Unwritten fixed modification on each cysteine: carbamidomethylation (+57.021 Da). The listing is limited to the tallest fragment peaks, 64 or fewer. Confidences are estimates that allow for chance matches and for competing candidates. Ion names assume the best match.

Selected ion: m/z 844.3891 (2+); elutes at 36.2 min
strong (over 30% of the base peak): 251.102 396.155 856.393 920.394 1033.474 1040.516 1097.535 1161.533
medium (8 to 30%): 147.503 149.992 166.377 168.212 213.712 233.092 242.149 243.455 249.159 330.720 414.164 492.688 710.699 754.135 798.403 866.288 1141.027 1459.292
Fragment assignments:
1161.533: y10+
1097.535: y10-CH4SO+
396.155: b3-H2O+
920.394: y7+
251.102: b2+
856.393: y7-CH4SO+
1033.474: y8+
1040.516: y9-CH4SO+
414.164: b3+
233.092: b2-H2O+
242.149: LGA internal
Putative peptide: YSYLGALSSEM(ox)HWK [strong]
Precursor error: -4.5 ppm; Share of listed intensity explained: 61%; Bonds covered: 5 of 13; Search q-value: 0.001; From protein: TonB-dependent receptor (Fjoh_1875, A5FIR8); Location: 391-404; Species: Flavobacterium johnsoniae; Observed mass: 1686.764 Da; Order not shown by the fragments: Y1-S2, G5-A6, S8-K14

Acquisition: The biological material was derived from Flavobacterium johnsoniae UW101. The protease used was trypsin. Measured on Orbitrap Fusion Lumos.